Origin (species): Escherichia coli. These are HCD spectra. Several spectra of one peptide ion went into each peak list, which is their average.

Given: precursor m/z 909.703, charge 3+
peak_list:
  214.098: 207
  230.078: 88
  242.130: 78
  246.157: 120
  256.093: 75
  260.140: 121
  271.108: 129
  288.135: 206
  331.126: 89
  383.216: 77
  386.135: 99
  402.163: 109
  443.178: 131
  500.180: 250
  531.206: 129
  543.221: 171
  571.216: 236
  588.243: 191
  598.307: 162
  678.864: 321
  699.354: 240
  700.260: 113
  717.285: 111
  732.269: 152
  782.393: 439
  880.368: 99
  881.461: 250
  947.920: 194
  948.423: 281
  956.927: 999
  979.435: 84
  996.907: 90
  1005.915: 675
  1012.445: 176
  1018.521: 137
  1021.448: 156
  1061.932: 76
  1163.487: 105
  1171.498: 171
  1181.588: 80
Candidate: WTDNAEPTEDSSDYHVT(+79.97)TSQHAR, favoured; else WTDNAEPTEDSSDYHVTT(+79.97)SQHAR, outside chance
Localization is not certain.
Protein match: Translation initiation factor IF-2 (infB, P0A705)
Taxon: Escherichia coli
Marked peaks under the best match: 230.078: int DN; 246.157: y2; 260.140: a2; 288.135: b2; 331.126: int TDN; 383.216: y3; 402.163: int TDNA; 443.178: int PTED; 500.180: b4-NH3; 571.216: b5-NH3; 588.243: b5; 598.307: y5; 699.354: y6; 700.260: b6-NH3; 717.285: b6; 782.393: y7-H3PO4; 880.368: y7; 881.461: y8-H3PO4; 956.927: y17-H3PO4++; 979.435: y8; 996.907: y17-H2O++; 1005.915: y17++; 1018.521: y9-H3PO4; 1021.448: y18-H3PO4++; 1061.932: y18-NH3++; 1171.498: y21-H3PO4++; 1181.588: y10-H3PO4